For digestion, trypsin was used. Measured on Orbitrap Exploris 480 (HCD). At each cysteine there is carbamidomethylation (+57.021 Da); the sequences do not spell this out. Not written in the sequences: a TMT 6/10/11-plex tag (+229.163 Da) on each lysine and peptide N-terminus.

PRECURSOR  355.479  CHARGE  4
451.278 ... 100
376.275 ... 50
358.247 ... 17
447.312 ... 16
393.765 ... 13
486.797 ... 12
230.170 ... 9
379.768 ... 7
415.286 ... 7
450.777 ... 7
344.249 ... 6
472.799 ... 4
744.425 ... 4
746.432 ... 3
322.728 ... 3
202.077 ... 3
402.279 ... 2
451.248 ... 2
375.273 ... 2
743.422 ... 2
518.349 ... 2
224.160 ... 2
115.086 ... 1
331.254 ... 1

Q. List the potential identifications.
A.
* KGAADAAK [0.99]

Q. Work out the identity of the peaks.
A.
y2(2+)	224.16
intact tag	230.17
b2(2+)	322.73
b3(2+)	358.25
y1	376.28
b4(2+)	393.77
y2	447.31
b5(2+)	451.28
b6(2+)	486.80
y3	518.35

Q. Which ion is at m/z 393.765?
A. The signal at m/z 393.765 is annotated b4(2+): the first 4 residues (KGAA), charge 2+.